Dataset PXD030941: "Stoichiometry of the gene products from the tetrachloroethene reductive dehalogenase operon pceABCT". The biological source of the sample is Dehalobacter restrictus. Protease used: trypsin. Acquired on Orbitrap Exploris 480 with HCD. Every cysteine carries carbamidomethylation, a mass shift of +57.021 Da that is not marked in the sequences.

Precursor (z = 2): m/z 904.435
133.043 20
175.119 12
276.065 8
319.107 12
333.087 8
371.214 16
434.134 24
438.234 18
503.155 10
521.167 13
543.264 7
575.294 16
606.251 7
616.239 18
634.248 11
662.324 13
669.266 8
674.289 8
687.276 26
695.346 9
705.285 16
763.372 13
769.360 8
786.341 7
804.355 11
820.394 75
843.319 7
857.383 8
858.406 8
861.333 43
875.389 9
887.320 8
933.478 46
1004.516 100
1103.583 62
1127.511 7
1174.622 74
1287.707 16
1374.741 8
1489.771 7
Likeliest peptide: TGCDSLAVAIGTSHGAYK
Match probability: 0.99
Formula: C76H122N22O27S | Calculated mass: 1806.8570 Da | Explained intensity: 82% | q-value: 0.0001
Peak labels: immonium C(cam) at 133.043, internal-CD at 276.065, b3 at 319.107, internal-GCD at 333.087, b4 at 434.134, y4 at 438.234, b5-H2O at 503.155, b5 at 521.167, y5 at 575.294, a6 at 606.251, b6-H2O at 616.239, b6 at 634.248, y6 at 662.324, b7-H2O at 687.276, b7 at 705.285, y7 at 763.372, b8-H2O at 786.341, b8 at 804.355, y8 at 820.394, b9-H2O at 857.383, b9 at 875.389, y9 at 933.478, y10 at 1004.516, y11 at 1103.583, y12 at 1174.622, y13 at 1287.707, y14 at 1374.741, y15 at 1489.771